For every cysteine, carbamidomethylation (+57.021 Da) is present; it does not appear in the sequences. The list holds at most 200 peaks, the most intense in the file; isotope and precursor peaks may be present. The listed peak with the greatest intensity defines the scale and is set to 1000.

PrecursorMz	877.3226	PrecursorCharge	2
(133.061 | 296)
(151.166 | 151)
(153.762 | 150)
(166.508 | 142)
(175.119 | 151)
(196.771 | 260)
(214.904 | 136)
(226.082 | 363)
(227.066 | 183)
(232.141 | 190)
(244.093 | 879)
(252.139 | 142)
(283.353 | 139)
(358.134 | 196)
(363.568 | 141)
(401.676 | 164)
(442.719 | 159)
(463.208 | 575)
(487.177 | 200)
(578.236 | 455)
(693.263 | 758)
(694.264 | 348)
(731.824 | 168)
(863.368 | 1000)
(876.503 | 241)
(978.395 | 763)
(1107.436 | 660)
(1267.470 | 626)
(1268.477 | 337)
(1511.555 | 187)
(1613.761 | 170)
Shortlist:
- DQNECEDGIDDCAGR (prob. 99%)
Elemental formula: C64H100N22O32S2
Error: -0.5 ppm
Bond coverage: 11 of 14
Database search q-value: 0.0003
Protein's organism: Dicentrarchus labrax
Measured neutral mass: 1752.631 Da
Order not shown by the fragments: D1-Q2, G8-I9, C12-A13
What each peak is: 175.119 is y1, 226.082 is b2-H2O, 227.066 is b2-NH3, 232.141 is y2, 244.093 is b2, 358.134 is b3, 463.208 is y4, 487.177 is b4, 578.236 is y5, 693.263 is y6, 694.264 is y6 13C, 863.368 is y8, 978.395 is y9, 1107.436 is y10, 1267.470 is y11, 1268.477 is y11 13C

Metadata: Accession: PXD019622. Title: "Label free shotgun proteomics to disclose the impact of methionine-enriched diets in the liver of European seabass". Species of origin: Dicentrarchus labrax. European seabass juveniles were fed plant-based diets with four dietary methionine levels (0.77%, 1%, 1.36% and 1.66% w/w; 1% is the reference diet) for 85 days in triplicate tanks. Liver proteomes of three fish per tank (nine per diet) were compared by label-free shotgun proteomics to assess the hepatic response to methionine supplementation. Recorded for this sample: material: liver; time: 85 days of feeding. Protein digestion was performed with trypsin. Mass spectrometer: Q Exactive.